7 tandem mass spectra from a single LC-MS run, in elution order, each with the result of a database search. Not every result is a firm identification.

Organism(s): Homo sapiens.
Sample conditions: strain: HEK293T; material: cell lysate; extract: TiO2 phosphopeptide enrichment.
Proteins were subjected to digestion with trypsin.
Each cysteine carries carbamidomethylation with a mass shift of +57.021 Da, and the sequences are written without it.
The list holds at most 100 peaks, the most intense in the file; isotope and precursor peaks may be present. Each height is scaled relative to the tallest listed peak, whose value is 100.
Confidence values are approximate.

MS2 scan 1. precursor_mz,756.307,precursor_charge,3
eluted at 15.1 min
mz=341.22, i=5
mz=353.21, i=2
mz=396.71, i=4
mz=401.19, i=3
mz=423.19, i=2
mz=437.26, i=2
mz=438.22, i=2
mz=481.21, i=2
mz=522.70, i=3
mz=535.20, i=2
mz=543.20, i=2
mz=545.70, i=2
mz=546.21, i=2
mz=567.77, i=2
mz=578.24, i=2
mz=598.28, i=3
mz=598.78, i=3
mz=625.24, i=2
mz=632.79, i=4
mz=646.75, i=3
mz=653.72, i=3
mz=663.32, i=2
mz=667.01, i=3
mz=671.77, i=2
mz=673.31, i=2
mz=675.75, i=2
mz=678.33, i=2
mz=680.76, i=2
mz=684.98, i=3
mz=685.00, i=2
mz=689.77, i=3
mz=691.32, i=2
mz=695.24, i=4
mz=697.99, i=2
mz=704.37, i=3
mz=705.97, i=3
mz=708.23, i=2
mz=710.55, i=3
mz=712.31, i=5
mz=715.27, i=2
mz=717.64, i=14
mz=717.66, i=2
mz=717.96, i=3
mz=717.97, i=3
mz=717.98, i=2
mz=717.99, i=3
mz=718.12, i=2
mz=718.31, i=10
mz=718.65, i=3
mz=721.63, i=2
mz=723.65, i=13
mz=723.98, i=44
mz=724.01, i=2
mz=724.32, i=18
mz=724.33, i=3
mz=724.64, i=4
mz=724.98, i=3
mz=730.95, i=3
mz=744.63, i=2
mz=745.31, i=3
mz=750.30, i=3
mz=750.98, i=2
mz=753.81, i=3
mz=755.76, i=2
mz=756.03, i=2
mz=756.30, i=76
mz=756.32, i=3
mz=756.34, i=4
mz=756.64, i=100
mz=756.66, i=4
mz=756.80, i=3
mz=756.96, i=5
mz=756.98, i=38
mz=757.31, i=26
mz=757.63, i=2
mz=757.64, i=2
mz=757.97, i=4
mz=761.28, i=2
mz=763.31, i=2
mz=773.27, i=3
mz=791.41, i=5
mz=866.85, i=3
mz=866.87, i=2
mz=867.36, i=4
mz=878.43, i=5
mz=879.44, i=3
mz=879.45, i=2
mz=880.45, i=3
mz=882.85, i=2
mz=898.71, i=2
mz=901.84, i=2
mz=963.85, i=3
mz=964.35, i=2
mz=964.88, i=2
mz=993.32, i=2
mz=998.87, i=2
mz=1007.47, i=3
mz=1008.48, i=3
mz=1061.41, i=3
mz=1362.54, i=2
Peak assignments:
| m/z | ion |
|---|---|
| 341.22 | y3 |
| 704.37 | y6 |
| 791.41 | y7 |
| 878.43 | y8 |
| 1007.47 | y9 |
| 598.28 | y11++ |
| 1362.54 | y12 |
| 753.81 | y14++ |
| 866.85 | y16++ |
| 998.87 | y18++ |
| 535.20 | b5 |
| 695.24 | b13++ |
| 963.85 | b18++ |
| 632.79 | y12-H3PO4++ |
| 745.31 | y14-NH3++ |
| 663.32 | b7-H3PO4 |
| 1061.41 | b11-H3PO4 |
| 689.77 | b14-H3PO4++ |
| 773.27 | b15-H2O++ |
| 723.65 | prec-H3PO4+++ |
| 750.30 | prec-H2O+++ |
| 756.30 | prec+++ |
| 756.64 | prec+++ M+1 |
| 879.44 | y8 M+1 |
| 880.45 | y8 M+2 |
| 964.35 | b18++ M+1 |
| 1008.48 | y9 M+1 |
Likeliest peptide: GRGPS[Phospho]PEGSS[Phospho]STESSPEHPPK
Assignment confidence: tentative, 60%
Other candidates: GRGPS[Phospho]PEGSSS[Phospho]TESSPEHPPK [speculative, 25%]; GRGPS[Phospho]PEGS[Phospho]SSTESSPEHPPK [speculative, 10%]; GRGPS[Phospho]PEGSSST[Phospho]ESSPEHPPK [speculative, 5%]
Precursor neutral mass: 2265.899 Da

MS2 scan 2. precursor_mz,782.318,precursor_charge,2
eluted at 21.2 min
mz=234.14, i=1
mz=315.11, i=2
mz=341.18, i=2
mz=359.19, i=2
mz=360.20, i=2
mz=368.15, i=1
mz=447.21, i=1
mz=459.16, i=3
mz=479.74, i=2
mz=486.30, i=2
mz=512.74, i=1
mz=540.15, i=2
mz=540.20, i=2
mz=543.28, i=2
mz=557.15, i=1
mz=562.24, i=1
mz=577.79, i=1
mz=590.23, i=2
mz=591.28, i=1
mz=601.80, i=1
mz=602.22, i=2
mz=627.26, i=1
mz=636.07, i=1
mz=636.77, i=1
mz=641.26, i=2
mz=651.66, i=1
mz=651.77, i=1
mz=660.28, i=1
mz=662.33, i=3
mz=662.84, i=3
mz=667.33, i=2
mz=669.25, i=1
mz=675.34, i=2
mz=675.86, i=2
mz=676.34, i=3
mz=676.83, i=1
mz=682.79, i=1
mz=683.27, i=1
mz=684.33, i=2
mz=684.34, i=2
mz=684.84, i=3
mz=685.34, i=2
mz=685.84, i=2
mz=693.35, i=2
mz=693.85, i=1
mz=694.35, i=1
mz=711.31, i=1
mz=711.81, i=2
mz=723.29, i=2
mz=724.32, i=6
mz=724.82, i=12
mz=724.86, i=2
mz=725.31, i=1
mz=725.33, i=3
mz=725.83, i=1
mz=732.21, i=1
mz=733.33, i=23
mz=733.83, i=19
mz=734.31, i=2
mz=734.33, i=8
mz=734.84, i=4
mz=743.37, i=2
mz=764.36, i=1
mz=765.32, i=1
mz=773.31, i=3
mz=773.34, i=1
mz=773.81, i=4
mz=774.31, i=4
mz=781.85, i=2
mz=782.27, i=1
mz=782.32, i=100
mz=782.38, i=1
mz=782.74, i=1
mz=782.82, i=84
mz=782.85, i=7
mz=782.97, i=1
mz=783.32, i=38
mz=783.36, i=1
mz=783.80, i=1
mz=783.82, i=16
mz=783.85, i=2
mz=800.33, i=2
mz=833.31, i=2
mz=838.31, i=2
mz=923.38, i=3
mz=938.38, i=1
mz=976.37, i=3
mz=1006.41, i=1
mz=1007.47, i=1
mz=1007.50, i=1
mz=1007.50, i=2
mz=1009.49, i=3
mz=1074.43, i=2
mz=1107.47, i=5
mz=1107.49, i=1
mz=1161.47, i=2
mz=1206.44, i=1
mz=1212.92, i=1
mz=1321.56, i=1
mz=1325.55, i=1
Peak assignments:
| m/z | ion |
|---|---|
| 359.19 | y3 |
| 540.20 | y4 |
| 641.26 | y5 |
| 1007.50 | y8 |
| 923.38 | b8 |
| 341.18 | y3-H2O |
| 543.28 | y5-H3PO4 |
| 447.21 | y7-NH3++ |
| 459.16 | b5-H3PO4 |
| 1006.41 | b9-H2O |
| 1107.47 | b10-H3PO4 |
| 660.28 | b12-H3PO4++ |
| 733.33 | prec-H3PO4++ |
| 773.31 | prec-H2O++ |
| 773.81 | prec-NH3++ |
| 782.32 | prec++ |
| 733.83 | prec-H3PO4++ M+1 |
| 734.33 | prec-H3PO4++ M+2 |
| 734.84 | prec-H3PO4++ M+3 |
| 774.31 | prec-NH3++ M+1 |
| 782.82 | prec++ M+1 |
| 783.32 | prec++ M+2 |
| 783.82 | prec++ M+3 |
Likeliest peptide: SGMNS[Phospho]PLRTT[Phospho]PDK
Assignment confidence: fair, 70%
Other candidates: SGMNS[Phospho]PLRT[Phospho]TPDK [speculative, 20%]; S[Phospho]GMNSPLRTT[Phospho]PDK [speculative, 5%]
Precursor neutral mass: 1562.621 Da

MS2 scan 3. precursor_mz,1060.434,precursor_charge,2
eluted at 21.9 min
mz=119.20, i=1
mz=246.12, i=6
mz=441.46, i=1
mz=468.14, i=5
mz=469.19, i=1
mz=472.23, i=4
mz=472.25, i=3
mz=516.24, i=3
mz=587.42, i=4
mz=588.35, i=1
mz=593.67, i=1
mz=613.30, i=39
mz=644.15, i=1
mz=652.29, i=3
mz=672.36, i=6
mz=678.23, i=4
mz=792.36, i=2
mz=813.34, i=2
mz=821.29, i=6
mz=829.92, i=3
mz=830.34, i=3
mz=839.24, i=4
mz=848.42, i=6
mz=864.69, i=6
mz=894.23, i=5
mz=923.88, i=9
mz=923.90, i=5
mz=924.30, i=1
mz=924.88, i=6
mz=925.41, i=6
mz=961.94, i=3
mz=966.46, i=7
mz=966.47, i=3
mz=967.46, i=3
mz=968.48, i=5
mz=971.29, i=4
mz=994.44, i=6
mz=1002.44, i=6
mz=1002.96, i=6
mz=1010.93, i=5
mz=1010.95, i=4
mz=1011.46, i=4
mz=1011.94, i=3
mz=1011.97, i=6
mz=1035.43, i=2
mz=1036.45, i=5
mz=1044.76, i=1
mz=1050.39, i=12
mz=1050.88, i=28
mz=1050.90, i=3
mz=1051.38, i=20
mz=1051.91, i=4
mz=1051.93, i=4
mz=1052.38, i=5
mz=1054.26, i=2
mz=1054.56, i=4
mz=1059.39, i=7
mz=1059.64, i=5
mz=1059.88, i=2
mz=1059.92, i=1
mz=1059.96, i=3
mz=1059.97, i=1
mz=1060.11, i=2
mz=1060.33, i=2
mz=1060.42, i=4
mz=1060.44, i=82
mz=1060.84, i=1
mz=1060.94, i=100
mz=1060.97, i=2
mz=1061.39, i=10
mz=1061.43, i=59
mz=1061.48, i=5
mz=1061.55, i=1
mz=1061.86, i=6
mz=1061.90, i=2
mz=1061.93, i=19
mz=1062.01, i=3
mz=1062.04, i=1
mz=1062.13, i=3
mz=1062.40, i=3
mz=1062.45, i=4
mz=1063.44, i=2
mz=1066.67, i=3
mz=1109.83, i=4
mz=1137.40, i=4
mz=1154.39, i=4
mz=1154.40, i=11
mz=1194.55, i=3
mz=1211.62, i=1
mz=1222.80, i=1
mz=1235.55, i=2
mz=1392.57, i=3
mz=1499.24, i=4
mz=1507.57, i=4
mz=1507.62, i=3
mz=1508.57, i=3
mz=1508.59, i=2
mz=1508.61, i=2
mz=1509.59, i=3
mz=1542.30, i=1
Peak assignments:
| m/z | ion |
|---|---|
| 516.24 | y4 |
| 613.30 | y5 |
| 966.46 | y8 |
| 923.88 | y16++ |
| 472.23 | b4 |
| 1154.40 | b10 |
| 1507.57 | b13 |
| 830.34 | b8-H3PO4 |
| 246.12 | a2 |
| 1051.91 | prec-NH3++ |
| 1060.44 | prec++ |
| 967.46 | y8 M+1 |
| 1060.94 | prec++ M+1 |
| 1061.43 | prec++ M+2 |
| 1508.57 | b13 M+1 |
Likeliest peptide: CLPTSDSS[Phospho]PEPQQPPEDR
Assignment confidence: tentative, 55%
Other candidates: CLPTSDS[Phospho]SPEPQQPPEDR [speculative, 25%]; CLPTS[Phospho]DSSPEPQQPPEDR [speculative, 10%]
Precursor neutral mass: 2118.853 Da

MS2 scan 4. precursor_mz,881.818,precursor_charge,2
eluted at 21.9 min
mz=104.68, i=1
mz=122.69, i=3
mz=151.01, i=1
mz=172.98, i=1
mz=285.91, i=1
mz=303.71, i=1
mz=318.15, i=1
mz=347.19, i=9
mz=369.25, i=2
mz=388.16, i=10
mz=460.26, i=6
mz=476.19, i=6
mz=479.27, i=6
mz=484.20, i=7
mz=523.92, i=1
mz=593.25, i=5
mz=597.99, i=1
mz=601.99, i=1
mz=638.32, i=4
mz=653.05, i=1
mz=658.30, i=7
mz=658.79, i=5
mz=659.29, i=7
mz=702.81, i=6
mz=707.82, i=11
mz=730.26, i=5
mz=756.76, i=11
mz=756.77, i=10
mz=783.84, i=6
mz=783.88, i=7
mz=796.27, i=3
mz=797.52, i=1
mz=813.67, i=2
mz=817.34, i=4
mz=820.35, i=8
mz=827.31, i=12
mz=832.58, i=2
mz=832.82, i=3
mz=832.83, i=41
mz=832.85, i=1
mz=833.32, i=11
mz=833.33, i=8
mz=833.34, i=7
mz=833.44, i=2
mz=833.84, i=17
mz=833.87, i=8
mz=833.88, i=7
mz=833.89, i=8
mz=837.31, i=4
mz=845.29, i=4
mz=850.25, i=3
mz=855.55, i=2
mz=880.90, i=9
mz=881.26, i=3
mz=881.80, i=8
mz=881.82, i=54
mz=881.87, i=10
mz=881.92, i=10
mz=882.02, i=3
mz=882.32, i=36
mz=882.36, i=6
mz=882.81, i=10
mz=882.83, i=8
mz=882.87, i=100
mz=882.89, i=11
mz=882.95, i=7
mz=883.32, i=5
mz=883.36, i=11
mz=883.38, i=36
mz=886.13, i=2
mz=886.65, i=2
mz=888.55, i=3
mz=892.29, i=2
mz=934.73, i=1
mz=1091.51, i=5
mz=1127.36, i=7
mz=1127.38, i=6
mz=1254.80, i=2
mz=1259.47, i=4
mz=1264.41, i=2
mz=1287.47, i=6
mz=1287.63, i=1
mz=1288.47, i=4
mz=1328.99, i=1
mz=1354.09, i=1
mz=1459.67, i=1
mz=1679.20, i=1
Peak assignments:
| m/z | ion |
|---|---|
| 347.19 | y3 |
| 730.26 | y6 |
| 845.29 | y7 |
| 756.77 | y12++ |
| 388.16 | b3 |
| 832.83 | prec-H3PO4++ |
| 881.80 | prec++ |
| 833.33 | prec-H3PO4++ M+1 |
Likeliest peptide: YSHSY[Phospho]LSDSDT[Phospho]EAK
Assignment confidence: speculative, 30%
Other candidates: YSHSY[Phospho]LSDS[Phospho]DTEAK [speculative, 30%]; YSHS[Phospho]YLSDSDT[Phospho]EAK [speculative, 10%]; YSHS[Phospho]YLSDS[Phospho]DTEAK [speculative, 5%]
Precursor neutral mass: 1761.621 Da

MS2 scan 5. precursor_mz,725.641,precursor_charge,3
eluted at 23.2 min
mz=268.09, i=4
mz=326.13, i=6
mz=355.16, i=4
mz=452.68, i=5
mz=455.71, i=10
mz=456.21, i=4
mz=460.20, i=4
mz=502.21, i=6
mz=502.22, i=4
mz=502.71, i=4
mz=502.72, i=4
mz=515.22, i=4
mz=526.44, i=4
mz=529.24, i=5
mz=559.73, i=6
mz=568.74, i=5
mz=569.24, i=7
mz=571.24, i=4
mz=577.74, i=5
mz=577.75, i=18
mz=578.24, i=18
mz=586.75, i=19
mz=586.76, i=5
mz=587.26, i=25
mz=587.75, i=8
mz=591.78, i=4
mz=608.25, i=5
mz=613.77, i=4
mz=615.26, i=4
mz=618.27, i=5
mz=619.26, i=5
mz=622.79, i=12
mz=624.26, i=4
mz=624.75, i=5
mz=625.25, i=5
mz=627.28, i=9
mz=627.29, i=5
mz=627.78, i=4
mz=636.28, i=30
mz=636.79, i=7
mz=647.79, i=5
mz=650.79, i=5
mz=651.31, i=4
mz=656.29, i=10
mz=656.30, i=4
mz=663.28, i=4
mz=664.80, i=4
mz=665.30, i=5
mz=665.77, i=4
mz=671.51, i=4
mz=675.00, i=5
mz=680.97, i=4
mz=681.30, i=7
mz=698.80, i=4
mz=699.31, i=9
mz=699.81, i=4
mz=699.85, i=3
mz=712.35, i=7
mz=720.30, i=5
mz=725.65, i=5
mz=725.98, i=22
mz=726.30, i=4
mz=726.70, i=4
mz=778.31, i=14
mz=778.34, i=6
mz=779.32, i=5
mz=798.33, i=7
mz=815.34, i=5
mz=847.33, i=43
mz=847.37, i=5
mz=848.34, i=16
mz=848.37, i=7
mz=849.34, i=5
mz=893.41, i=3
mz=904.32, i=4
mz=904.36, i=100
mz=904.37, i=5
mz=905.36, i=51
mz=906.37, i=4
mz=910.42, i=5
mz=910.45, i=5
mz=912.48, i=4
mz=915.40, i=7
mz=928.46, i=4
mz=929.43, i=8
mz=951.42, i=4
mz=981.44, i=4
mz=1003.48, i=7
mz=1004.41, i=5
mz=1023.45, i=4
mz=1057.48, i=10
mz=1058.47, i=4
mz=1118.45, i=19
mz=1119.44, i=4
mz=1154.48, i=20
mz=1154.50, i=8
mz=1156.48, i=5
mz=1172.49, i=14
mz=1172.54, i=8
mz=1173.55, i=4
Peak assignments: -
Likeliest peptide: no peptide assigned
Precursor neutral mass: 2173.901 Da

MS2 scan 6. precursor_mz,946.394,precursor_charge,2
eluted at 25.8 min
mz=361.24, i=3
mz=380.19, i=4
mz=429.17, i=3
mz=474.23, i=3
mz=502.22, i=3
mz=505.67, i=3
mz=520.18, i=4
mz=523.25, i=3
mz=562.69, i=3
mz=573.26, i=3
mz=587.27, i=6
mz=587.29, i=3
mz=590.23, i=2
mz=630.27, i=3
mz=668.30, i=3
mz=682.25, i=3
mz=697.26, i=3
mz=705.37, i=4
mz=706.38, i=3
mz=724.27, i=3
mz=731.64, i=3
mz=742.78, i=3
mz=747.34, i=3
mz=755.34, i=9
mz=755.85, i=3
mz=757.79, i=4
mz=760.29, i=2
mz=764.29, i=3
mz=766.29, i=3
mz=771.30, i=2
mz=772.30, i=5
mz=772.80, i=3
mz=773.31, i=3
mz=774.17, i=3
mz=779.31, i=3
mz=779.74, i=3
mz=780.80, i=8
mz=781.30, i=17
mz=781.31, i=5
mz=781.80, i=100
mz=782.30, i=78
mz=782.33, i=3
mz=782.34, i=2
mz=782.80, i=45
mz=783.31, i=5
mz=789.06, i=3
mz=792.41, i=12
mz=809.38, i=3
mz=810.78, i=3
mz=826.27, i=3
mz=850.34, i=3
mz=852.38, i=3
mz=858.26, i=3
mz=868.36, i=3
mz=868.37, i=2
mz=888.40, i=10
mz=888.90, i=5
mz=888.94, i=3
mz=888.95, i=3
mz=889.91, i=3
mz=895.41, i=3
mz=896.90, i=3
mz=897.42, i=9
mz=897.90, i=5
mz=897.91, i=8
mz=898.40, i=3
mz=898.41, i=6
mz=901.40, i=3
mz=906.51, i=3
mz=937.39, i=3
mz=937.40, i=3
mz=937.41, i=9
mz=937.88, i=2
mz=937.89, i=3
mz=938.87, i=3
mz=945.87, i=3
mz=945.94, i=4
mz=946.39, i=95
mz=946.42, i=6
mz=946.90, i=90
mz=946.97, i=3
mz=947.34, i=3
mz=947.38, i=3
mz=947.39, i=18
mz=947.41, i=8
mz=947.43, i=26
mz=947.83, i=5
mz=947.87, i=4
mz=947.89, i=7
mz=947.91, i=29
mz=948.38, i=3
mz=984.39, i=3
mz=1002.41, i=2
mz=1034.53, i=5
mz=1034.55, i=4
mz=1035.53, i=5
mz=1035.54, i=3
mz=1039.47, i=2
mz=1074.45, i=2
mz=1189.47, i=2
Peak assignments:
| m/z | ion |
|---|---|
| 361.24 | y3 |
| 705.37 | y7 |
| 792.41 | y8 |
| 1034.53 | y10 |
| 429.17 | b5-H3PO4 |
| 937.88 | prec-NH3++ |
| 946.39 | prec++ |
| 706.38 | y7 M+1 |
| 946.90 | prec++ M+1 |
| 1035.53 | y10 M+1 |
Likeliest peptide: GTNSS[Phospho]DSEELSAGESITK
Assignment confidence: speculative, 35%
Other candidates: GTNSSDS[Phospho]EELSAGESITK [speculative, 30%]; GTNS[Phospho]SDSEELSAGESITK [speculative, 20%]
Precursor neutral mass: 1890.773 Da

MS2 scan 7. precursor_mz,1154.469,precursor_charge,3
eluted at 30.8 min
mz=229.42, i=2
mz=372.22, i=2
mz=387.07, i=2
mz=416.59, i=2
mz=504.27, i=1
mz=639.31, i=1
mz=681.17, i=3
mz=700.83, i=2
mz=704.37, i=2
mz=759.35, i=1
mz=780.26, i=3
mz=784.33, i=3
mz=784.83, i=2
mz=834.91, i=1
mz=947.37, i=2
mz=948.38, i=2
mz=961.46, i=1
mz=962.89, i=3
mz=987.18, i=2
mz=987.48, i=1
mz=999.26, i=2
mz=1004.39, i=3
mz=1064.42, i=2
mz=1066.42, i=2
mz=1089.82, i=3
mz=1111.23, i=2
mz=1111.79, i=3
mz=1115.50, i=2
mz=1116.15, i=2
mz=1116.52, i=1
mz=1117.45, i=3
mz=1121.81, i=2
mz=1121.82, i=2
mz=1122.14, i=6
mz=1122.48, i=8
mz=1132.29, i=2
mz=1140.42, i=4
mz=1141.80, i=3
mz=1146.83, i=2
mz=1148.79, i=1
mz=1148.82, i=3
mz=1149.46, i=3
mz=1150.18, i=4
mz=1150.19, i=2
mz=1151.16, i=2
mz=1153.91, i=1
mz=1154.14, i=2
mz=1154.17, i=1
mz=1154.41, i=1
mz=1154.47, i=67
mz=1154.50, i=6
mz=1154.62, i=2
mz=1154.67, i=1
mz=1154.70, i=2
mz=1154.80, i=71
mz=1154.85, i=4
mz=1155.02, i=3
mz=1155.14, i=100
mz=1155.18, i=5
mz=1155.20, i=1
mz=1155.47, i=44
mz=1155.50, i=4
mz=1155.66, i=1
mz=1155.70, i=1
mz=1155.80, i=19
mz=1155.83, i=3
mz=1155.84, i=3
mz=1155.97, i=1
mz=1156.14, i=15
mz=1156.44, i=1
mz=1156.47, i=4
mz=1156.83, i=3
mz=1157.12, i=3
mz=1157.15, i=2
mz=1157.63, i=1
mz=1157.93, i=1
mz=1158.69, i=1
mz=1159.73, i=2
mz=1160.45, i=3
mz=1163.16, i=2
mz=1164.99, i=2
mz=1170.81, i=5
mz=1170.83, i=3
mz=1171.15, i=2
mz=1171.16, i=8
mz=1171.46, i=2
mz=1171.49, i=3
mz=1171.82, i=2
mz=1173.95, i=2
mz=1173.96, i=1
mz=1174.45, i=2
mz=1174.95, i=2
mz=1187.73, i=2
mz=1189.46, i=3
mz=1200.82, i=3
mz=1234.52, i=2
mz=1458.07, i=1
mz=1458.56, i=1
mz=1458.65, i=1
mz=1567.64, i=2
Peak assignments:
| m/z | ion |
|---|---|
| 504.27 | y4 |
| 704.37 | y6 |
| 700.83 | y13++ |
| 1567.64 | y14 |
| 784.33 | y14++ |
| 1173.95 | y21++ |
| 1458.07 | y26++ |
| 759.35 | b6 |
| 1115.50 | b9 |
| 1164.99 | b21-H3PO4++ |
| 1121.81 | prec-H3PO4+++ |
| 1148.79 | prec-NH3+++ |
| 1154.47 | prec+++ |
| 1116.52 | b9 M+1 |
| 1122.14 | prec-H3PO4+++ M+1 |
| 1122.48 | prec-H3PO4+++ M+2 |
| 1174.45 | y21++ M+1 |
| 1174.95 | y21++ M+2 |
| 1458.56 | y26++ M+1 |
Likeliest peptide: FRENPDQVEPEDGS[Phospho]DVS[Phospho]PGPNSEDSIEEVK
Assignment confidence: fair, 65%
Other candidates: FRENPDQVEPEDGSDVS[Phospho]PGPNS[Phospho]EDSIEEVK [speculative, 10%]; FRENPDQVEPEDGS[Phospho]DVSPGPNS[Phospho]EDSIEEVK [speculative, 10%]
Precursor neutral mass: 3460.385 Da